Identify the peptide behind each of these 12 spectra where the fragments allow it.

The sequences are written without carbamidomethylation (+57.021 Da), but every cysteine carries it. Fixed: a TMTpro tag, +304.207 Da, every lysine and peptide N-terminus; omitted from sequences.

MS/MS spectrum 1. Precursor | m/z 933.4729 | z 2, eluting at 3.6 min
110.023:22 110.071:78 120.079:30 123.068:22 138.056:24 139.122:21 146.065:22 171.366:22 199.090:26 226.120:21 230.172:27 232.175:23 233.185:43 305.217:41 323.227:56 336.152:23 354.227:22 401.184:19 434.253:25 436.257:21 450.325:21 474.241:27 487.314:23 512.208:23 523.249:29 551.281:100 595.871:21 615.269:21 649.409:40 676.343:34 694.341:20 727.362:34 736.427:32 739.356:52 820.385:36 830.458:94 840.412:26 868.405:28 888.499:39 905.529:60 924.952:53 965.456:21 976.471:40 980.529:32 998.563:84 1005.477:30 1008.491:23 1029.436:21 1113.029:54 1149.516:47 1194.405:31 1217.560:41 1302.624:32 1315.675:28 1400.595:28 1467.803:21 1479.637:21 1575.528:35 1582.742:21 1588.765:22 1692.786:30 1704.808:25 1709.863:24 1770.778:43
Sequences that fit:
1. MDSTEPAYSEK (almost certain)
Modified residues: only the fixed ones
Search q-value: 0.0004
From protein: Elongation factor 1-alpha 2 (EEF1A2, Q05639)
Order taken from the database: S3-T4, Y8-K11
What each peak is: 551.281: b2, 830.458: y4, 998.563: y6, 924.952: precursor-NH3^2+, 739.356: b4, 305.217: cleaved tag, 980.529: y6-H2O, 1315.675: y9, 868.405: b5, 840.412: a5, 436.257: b1, 965.456: b6

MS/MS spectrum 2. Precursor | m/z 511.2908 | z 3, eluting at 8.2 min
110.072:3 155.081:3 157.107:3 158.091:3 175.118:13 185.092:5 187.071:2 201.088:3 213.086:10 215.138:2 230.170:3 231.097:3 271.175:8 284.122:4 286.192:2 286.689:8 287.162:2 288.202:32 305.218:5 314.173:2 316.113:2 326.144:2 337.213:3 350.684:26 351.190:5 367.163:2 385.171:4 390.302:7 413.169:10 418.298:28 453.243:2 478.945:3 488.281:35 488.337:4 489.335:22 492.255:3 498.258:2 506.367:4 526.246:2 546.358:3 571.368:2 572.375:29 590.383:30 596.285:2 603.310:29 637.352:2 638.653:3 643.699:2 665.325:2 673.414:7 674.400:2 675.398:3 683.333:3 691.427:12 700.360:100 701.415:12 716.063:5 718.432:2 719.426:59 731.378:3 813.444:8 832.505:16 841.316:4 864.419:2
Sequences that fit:
1. LATELPDAELR (almost certain)
Modified residues: only the fixed ones
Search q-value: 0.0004
From protein: Cullin-5 (CUL5, Q93034)
Order taken from the database: A8-E9
What each peak is: 700.360: y6, 719.426: b4, 488.281: y4, 288.202: y2, 590.383: b3, 572.375: b3-H2O, 603.310: y5, 418.298: b1, 350.684: y6^2+, 489.335: b2, 832.505: b5, 175.118: y1, 701.415: b4-H2O, 691.427: a4, 213.086: internal PD, 813.444: y7, 271.175: y2-NH3, 390.302: a1, 185.092: internal PD-CO, 284.122: internal PDA, 157.107: y1-H2O, 231.097: internal TE, 683.333: y6-NH3, 158.091: y1-NH3, 201.088: internal AE, 526.246: internal PDAEL, 314.173: internal AEL, 316.113: internal DAE, 187.071: internal DA

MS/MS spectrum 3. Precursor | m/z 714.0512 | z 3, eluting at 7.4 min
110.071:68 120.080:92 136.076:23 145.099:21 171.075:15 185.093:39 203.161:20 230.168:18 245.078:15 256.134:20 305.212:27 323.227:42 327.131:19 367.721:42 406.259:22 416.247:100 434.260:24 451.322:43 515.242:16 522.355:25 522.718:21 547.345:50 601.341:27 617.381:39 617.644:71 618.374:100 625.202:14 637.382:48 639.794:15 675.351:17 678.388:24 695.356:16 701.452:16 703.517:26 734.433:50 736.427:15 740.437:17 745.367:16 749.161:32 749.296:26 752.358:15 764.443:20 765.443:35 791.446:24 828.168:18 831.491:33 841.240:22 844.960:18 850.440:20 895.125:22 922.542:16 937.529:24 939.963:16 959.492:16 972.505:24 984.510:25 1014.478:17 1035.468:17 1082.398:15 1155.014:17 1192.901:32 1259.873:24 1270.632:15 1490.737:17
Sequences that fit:
1. ELAFATEQDPPDAK (almost certain)
Modified residues: only the fixed ones
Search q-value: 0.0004
From protein: Dedicator of cytokinesis protein 6 (DOCK6, Q96HP0)
Order taken from the database: A5-T6, E7-D9
What each peak is: 618.374: b3, 416.247: y5^2+, 120.080: imm F, 547.345: b2, 734.433: y4, 637.382: y3, 451.322: y1, 367.721: y4^2+, 765.443: b4, 831.491: y5, 305.212: cleaved tag, 522.355: y2, 937.529: b6, 434.260: b1, 406.259: a1

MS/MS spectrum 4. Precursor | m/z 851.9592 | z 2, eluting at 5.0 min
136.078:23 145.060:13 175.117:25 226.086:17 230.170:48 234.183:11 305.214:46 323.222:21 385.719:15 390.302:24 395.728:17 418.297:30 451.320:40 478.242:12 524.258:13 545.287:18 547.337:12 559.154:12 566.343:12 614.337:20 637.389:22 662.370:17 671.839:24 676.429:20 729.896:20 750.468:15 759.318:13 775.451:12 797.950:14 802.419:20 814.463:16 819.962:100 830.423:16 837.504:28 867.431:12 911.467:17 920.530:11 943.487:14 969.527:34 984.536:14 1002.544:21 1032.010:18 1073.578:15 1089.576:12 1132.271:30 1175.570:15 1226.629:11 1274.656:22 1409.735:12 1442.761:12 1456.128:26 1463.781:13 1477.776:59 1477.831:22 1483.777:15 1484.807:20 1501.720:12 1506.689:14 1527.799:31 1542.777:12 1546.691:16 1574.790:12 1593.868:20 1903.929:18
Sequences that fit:
1. LEGDM(ox)SLADK (highly likely)
Modified residues: oxidation on M5
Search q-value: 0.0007
From protein: Protein AHNAK2 (AHNAK2, Q8IVF2)
Order taken from the database: G3-D4
What each peak is: 819.962: precursor-CH4SO^2+, 305.214: cleaved tag, 451.320: y1, 418.297: b1, 837.504: y5, 390.302: a1, 637.389: y3, 1002.544: b7-CH4SO, 750.468: y4, 1073.578: b8-CH4SO, 984.536: y6, 547.337: b2, 566.343: y2

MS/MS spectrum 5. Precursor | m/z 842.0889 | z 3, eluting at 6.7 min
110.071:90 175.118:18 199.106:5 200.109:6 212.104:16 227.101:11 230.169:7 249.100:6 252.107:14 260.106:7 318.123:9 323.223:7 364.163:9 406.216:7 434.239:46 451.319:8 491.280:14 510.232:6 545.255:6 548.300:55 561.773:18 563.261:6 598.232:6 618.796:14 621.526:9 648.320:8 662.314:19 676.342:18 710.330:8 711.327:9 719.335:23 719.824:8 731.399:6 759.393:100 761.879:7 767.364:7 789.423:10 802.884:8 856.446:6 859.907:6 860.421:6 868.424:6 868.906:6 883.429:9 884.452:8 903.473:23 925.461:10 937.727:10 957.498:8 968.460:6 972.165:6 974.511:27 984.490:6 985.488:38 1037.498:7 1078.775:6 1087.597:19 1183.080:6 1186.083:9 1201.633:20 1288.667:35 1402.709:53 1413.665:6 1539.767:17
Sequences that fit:
1. EGGPNPEHNSNLANILEVCR (almost certain)
Modified residues: only the fixed ones
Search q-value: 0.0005
From protein: Translational activator of cytochrome c oxidase 1 (TACO1, Q9BSH4)
Order taken from the database: E1-G2, P4-N5, E17-C19
What each peak is: 759.393: b5, 110.071: imm H, 548.300: b3, 1402.709: y12, 985.488: b7, 1288.667: y11, 974.511: y8, 719.335: b11^2+, 903.473: y7, 1201.633: y10, 1087.597: y9, 662.314: b10^2+, 175.118: y1, 561.773: b8^2+, 676.342: y5, 1539.767: y13, 212.104: internal PN, 618.796: b9^2+, 252.107: internal HN, 491.280: b2, 227.101: internal PE, 789.423: y6, 318.123: y2-NH3, 364.163: internal PEH, 883.429: y15^2+, 957.498: y8-NH3, 802.884: b13-NH3^2+, 710.330: b11-H2O^2+, 260.106: internal VC, 1037.498: b17-NH3^2+, 761.879: y13-NH3^2+, 767.364: b12-NH3^2+, 856.446: b6, 968.460: b7-NH3, 868.424: b14^2+, 545.255: y4-H2O, 731.399: a5, 563.261: y4, 859.907: b14-NH3^2+, 199.106: internal PE-CO

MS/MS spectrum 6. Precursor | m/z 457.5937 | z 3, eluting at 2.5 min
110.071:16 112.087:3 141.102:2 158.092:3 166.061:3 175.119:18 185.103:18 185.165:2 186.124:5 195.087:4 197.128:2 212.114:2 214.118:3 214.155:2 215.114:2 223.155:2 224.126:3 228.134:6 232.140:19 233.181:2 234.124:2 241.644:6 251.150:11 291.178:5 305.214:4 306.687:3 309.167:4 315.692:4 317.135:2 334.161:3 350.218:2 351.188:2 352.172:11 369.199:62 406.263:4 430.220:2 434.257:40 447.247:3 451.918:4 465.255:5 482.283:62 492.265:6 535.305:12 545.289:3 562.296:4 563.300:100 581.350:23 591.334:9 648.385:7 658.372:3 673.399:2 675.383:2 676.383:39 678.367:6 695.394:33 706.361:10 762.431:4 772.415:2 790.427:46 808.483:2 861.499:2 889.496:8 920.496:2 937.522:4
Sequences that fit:
1. EEINVLHGR (almost certain)
Modified residues: only the fixed ones
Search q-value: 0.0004
From protein: Fibroleukin (FGL2, Q14314)
Order taken from the database: none
What each peak is: 563.300: b2, 482.283: y4, 369.199: y3, 790.427: b4, 434.257: b1, 676.383: b3, 695.394: y6, 581.350: y5, 232.140: y2, 185.103: y3^2+, 175.119: y1, 110.071: imm H, 535.305: a2, 352.172: y3-NH3, 251.150: internal LH, 889.496: b5, 648.385: a3, 228.134: internal IN, 241.644: y4^2+, 678.367: y6-NH3, 291.178: y5^2+, 186.124: internal NV-CO, 465.255: y4-NH3, 195.087: internal HG, 305.214: cleaved tag, 937.522: y8, 451.918: precursor-NH3^3+, 762.431: a4, 406.263: a1, 112.087: imm R-NH3, 658.372: b3-H2O, 158.092: y1-NH3, 214.118: internal NV, 545.289: b2-H2O, 808.483: y7, 223.155: internal LH-CO, 351.188: y3-H2O, 772.415: b4-H2O, 350.218: internal VLH, 215.114: y2-NH3, 861.499: a5, 920.496: y8-NH3

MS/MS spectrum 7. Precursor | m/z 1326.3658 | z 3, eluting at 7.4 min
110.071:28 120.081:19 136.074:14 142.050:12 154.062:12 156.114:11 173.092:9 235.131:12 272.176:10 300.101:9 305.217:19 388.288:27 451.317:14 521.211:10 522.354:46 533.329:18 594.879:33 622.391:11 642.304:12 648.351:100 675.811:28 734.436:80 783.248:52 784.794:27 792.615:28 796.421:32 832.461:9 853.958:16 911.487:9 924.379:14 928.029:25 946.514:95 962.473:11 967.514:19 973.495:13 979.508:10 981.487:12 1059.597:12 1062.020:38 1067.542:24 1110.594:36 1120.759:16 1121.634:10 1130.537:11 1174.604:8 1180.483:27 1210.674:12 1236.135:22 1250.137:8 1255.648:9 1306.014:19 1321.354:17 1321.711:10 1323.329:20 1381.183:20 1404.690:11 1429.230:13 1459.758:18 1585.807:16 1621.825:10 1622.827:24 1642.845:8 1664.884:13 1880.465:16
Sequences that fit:
1. IDDPTDSKPEDWDKPEHIPDPDAK (highly likely)
Modified residues: only the fixed ones
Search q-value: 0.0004
From protein: Calreticulin (CALR, P27797)
Order taken from the database: I1-D2, P4-E10, D11-D13, K14-H17, P19-D20, P21-D22
What each peak is: 648.351: b3, 946.514: y6, 734.436: y4, 522.354: y2, 1062.020: b13^2+, 110.071: imm H, 928.029: y11^2+, 305.217: cleaved tag, 1459.758: b17^2+, 533.329: b2, 853.958: b10^2+, 451.317: y1, 1059.597: y7

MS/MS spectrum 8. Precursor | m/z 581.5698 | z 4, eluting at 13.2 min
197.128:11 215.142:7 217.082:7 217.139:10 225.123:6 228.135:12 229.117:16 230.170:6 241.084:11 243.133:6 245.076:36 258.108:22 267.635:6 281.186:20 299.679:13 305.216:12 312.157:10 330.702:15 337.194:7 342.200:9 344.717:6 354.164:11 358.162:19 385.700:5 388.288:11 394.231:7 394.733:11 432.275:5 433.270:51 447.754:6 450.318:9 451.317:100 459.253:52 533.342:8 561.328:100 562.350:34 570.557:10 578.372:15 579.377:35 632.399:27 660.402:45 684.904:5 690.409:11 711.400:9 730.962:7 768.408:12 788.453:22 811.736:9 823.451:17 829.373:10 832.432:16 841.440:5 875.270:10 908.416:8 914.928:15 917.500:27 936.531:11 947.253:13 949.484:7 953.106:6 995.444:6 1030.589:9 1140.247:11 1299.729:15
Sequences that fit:
1. QQVQELLDELDEQK (almost certain)
Modified residues: only the fixed ones
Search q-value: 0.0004
From protein: Epidermal growth factor receptor substrate 15 (EPS15, P42566)
Order taken from the database: L7-E9, D11-E12
What each peak is: 561.328: b2, 451.317: y1, 433.270: b1, 660.402: b3, 245.076: internal DE, 579.377: y2, 562.350: y2-NH3, 917.500: b5, 632.399: a3, 788.453: b4, 258.108: internal QE, 358.162: internal LDE, 823.451: y4, 229.117: internal LD, 832.432: y11^2+, 228.135: internal QV, 768.408: y10^2+, 305.216: cleaved tag, 936.531: y5, 690.409: y3-H2O, 342.200: internal LLD, 1030.589: b6, 533.342: a2, 217.082: internal DE-CO, 243.133: internal EL, 225.123: internal EL-H2O

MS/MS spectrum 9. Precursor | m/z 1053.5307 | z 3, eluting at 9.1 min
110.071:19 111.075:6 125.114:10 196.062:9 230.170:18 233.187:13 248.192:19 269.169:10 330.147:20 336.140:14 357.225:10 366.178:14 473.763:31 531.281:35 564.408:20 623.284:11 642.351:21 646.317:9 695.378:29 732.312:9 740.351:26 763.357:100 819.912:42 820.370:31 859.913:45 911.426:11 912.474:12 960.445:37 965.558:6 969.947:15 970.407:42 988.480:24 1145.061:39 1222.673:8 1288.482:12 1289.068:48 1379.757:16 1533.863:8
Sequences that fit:
1. RLEENDDDAYLNSPWADNTALK (highly likely)
Modified residues: only the fixed ones
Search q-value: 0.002
From protein: Cilia- and flagella-associated protein 298 (CFAP298, P57076)
Order taken from the database: R1-N5, A9-Y10, N12-P14, W15-A16, D17-A20, L21-K22
What each peak is: 763.357: b10^2+, 819.912: b11^2+, 960.445: b14-NH3^2+, 531.281: b6^2+, 473.763: b5^2+, 695.378: y10-NH3^2+, 564.408: y2, 911.426: b13-H2O^2+, 646.317: b8^2+, 1222.673: y8, 965.558: y6

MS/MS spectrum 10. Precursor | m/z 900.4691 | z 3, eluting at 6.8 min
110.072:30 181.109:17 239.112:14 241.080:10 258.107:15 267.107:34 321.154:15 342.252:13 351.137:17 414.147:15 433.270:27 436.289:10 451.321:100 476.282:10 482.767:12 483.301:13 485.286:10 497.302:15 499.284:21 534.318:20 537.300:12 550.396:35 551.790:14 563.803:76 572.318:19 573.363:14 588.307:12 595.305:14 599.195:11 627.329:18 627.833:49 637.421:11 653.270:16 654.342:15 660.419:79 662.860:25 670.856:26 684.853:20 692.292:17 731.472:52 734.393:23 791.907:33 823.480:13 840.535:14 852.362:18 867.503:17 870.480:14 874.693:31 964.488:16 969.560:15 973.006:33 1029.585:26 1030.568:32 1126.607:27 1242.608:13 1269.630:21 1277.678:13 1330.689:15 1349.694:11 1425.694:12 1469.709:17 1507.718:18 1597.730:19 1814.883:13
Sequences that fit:
1. LLEAHEEQNVDSYTESVK (almost certain)
Modified residues: only the fixed ones
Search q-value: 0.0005
From protein: Alpha-soluble NSF attachment protein (NAPA, P54920)
Order taken from the database: L1-E3, H5-E6, T14-E15
What each peak is: 451.321: y1, 660.419: b3, 563.803: b7^2+, 731.472: b4, 627.833: b8^2+, 550.396: y2, 267.107: internal HE, 791.907: b11^2+, 1030.568: y6, 110.072: imm H, 1126.607: b7, 734.393: b10^2+, 499.284: b6^2+, 684.853: b9^2+, 867.503: y5, 258.107: internal EQ, 239.112: internal HE-CO, 1814.883: b13-H2O, 637.421: y3

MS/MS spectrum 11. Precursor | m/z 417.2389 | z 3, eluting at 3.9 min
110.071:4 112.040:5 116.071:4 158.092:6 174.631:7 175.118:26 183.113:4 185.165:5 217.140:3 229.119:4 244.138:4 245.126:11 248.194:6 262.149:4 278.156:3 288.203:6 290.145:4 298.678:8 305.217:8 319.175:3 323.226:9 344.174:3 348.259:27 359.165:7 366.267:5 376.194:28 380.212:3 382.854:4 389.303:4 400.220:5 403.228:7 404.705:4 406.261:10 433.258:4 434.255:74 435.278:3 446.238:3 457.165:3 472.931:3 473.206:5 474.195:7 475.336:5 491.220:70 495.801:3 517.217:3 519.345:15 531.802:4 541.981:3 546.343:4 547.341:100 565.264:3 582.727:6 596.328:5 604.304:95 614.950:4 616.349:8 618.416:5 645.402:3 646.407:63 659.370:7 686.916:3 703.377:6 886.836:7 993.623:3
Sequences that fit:
1. ELVLDNSR (almost certain)
Modified residues: only the fixed ones
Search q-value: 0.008
From protein: Acidic leucine-rich nuclear phosphoprotein 32 family member A (ANP32A, P39687)
Order taken from the database: none
What each peak is: 547.341: b2, 604.304: y5, 434.255: b1, 491.220: y4, 646.407: b3, 376.194: y3, 175.118: y1, 519.345: a2, 245.126: y2-NH3, 406.261: a1, 474.195: y4-NH3, 359.165: y3-NH3, 158.092: y1-NH3, 703.377: y6, 473.206: y4-H2O, 400.220: y7-NH3^2+, 618.416: a3, 262.149: y2, 229.119: internal LD, 244.138: y2-H2O

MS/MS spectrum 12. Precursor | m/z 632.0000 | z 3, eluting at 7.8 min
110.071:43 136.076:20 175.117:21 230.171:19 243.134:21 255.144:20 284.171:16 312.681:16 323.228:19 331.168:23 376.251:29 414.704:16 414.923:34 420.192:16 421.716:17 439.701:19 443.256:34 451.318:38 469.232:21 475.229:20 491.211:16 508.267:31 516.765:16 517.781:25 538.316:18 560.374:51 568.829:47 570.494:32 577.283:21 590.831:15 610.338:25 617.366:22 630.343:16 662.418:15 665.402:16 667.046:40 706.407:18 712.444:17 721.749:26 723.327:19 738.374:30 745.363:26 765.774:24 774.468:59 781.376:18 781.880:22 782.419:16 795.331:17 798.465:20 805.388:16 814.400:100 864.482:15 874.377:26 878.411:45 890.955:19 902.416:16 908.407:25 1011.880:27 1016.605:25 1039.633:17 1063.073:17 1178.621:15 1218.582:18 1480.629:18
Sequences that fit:
1. AALVDLEPGTM(ox)DSVR (about even)
What each peak is: 814.400: y8-CH4SO, 774.468: b5, 560.374: b3, 878.411: y8, 376.251: b1, 1016.605: b7, 175.117: y1, 439.701: y8^2+

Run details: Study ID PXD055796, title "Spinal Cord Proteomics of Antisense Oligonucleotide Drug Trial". Sample species: Homo sapiens. Urea lysis, LysC/trypsin digestion, HLB desalting, TMT labelling with a pooled internal standard per batch, high-pH reversed-phase offline fractionation, nano C18 180-min gradient, data-dependent HCD MS/MS on Orbitrap Astral. Digestion was done with trypsin. Spectra were acquired by HCD fragmentation; the instrument was Orbitrap Astral.